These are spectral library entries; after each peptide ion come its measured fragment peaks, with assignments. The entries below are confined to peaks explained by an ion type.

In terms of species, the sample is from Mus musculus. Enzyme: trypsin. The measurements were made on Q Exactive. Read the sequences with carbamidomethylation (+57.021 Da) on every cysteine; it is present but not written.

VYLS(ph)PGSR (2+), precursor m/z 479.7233
• 136.076;100 "immonium Y"
• 175.119;14 "y1"
• 235.144;60 "a2"
• 263.139;16 "b2"
• 281.087;2 "int LS(ph)"
• 299.670;3 "y6-H3PO4^2+"
• 319.172;3 "y3"
• 399.196;2 "y4-NH3"
• 416.224;54 "y4"
• 485.245;24 "y5-H3PO4"
• 565.215;2 "y5-H2O"
• 583.225;3 "y5"
• 598.331;98 "y6-H3PO4"
• 761.396;24 "y7-H3PO4"
Match probability: 99%